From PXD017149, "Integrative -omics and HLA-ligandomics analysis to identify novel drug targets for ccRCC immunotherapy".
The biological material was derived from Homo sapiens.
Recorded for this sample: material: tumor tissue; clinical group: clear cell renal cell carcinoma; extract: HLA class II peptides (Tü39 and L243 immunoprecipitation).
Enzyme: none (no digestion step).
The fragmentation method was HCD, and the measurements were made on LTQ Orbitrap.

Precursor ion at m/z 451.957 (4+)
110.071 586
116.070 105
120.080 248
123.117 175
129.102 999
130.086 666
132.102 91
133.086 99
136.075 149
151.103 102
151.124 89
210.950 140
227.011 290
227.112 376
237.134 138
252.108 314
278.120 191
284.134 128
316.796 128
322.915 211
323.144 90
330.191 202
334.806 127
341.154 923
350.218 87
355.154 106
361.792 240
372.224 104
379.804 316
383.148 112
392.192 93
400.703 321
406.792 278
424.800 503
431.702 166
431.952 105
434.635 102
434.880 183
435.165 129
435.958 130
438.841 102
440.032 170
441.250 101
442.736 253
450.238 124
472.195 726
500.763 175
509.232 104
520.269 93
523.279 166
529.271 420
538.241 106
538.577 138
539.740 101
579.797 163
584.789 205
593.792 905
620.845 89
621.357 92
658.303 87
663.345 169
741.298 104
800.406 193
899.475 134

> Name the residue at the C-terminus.
A, that is, alanine.

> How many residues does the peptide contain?
Its length is 17 residues.

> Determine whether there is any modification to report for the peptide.
Yes, the peptide has oxidation on M12.

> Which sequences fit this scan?
KSGVYQHVTGEM[+15.9949]MGGHA
Estimated confidence: 95%

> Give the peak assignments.
110.071: immonium H, 136.075: immonium Y, 227.112: y2+, 237.134: internal HV, 252.108: internal GGH, 284.134: y3+, 323.144: y4-H2O+, 341.154: y4+, 372.224: b4+, 383.148: internal MGGH, 392.192: b7-NH3++, 400.703: b7++, 435.958: precursor-CH4SO++++, 450.238: b8++, 472.195: y5+, 500.763: b9++, 520.269: b10-H2O++, 529.271: b10++, 584.789: b11-H2O++, 593.792: b11++, 658.303: b12-H2O++, 663.345: b6+, 741.298: y8-CH4SO+, 800.406: b7+, 899.475: b8+

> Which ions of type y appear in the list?
y2, y3, y4 and y5.

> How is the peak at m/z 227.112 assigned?
m/z 227.112, ion y2+, the last 2 residues (HA), charge 1+.

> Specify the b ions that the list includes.
b4, b6, b7, b8, b9, b10 and b11.